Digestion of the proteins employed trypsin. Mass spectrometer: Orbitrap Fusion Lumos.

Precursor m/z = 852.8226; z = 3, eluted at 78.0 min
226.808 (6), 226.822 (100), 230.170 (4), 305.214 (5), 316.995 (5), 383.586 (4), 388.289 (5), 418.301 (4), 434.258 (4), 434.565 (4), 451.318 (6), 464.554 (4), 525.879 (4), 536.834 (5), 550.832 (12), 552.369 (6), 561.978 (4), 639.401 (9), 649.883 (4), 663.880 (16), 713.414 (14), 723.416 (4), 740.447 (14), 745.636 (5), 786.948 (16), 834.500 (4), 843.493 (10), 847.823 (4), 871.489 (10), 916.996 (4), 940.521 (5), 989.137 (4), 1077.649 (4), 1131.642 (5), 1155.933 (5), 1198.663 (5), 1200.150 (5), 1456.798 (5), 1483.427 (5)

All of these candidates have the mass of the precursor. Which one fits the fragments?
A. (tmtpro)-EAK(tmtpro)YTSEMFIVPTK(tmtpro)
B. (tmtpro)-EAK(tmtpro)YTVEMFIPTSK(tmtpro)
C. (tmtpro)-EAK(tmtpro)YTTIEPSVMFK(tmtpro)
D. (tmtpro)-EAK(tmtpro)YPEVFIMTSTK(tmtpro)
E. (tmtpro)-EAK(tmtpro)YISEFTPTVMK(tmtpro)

(tmtpro)-EAK(tmtpro)YPEVFIMTSTK(tmtpro), option D. b and y ions matched to peaks: 5 for A, 5 for B, 4 for C, 13 for D and 4 for E.

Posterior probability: 99%
Interpreted peaks: y1 +K(tmtpro) at 451.318, y2 +T at 552.369, y3 +S at 639.401, y4 +T at 740.447, y5 +M at 871.489, y7 +FI at 1131.642, y10 +PEV at 1456.798, b1 +(tmtpro)-E at 434.258, b4^2 +AK(tmtpro)Y at 550.832, b6^2 +PE at 663.880, b7^2 +V at 713.414, b8^2 +F at 786.948, b9^2 +I at 843.493, y4-NH3 at 723.416, cleaved tag at 305.214